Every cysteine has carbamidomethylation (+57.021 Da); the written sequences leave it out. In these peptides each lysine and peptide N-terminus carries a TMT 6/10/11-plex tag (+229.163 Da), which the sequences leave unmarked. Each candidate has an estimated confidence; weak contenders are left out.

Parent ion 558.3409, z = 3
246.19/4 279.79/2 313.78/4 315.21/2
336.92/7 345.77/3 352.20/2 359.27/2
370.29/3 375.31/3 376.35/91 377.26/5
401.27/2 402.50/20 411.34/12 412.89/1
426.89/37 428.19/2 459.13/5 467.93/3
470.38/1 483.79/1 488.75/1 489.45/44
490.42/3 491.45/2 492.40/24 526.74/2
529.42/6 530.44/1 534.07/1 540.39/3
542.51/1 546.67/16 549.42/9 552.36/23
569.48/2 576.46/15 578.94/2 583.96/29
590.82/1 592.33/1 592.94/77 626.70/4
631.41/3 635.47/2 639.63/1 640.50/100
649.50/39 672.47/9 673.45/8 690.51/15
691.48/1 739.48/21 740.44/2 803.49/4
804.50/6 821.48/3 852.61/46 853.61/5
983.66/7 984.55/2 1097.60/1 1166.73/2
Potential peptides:
  AEVPLIMNSIK, 0.99
PTMs: only the fixed ones; Elemental formula: C70[13C]8H135N15[15N]2O20S; Error: +0.6 ppm; Explained intensity: 88%; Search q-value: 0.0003; Measured neutral mass: 1672.001 Da
Peak annotations: 345.77 y4^2; 370.29 b5^2; 376.35 y1; 377.26 y1 isotope; 402.50 y5-H2O^2; 411.34 y5^2; 426.89 b6^2; 467.93 y6^2; 489.45 y2; 490.42 y2 isotope; 492.40 b7^2; 529.42 b3; 530.44 b3 isotope; 540.39 b8-H2O^2; 549.42 b8^2; 552.36 prec-H2O^3; 576.46 y3; 583.96 b9-H2O^2; 592.94 b9^2; 640.50 b10-H2O^2; 649.50 b10^2; 672.47 y4-H2O; 690.51 y4; 691.48 y4 isotope; 739.48 b5; 740.44 b5 isotope; 803.49 y5-H2O; 804.50 y5-NH3; 821.48 y5; 852.61 b6; 853.61 b6 isotope; 983.66 b7; 984.55 b7 isotope; 1166.73 b9-H2O

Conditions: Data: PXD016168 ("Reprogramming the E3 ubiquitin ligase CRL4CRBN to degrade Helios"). The sample was taken from Homo sapiens. Digestion enzyme: trypsin. Precursors were fragmented using CID; instrument: Orbitrap Fusion Lumos. MS2 resolution: low (0.5 m/z tolerance).